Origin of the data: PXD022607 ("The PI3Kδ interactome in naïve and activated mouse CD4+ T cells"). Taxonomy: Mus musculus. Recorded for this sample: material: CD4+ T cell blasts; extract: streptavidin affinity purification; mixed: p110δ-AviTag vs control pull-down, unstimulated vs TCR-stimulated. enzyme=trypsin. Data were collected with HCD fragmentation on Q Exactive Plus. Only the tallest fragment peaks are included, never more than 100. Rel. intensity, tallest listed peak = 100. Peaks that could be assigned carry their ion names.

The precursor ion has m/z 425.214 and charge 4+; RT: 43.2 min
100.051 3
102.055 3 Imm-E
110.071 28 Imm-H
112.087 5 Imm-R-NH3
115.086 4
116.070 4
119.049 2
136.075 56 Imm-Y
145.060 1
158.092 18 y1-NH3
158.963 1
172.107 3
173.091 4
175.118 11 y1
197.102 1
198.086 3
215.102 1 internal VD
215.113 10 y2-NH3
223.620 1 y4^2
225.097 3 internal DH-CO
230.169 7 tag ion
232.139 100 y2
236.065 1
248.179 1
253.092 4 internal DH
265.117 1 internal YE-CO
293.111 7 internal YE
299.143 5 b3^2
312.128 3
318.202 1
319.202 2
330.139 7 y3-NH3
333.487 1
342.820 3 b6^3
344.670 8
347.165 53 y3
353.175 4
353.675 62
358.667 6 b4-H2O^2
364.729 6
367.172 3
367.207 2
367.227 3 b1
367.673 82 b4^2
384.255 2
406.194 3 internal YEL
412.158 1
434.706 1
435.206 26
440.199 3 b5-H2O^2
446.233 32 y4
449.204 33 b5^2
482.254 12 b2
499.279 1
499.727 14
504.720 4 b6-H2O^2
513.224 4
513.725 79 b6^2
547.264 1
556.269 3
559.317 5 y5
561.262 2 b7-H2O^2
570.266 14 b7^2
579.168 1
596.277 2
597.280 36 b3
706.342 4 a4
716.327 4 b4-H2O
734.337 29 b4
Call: (tmt)-HDDHYELIVDGR [0.99]
Modified residues: a TMT 6/10/11-plex tag on the N-terminus
Intensity explained: 79%
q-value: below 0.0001
Species: Mus musculus
Residues whose order the peaks leave open: none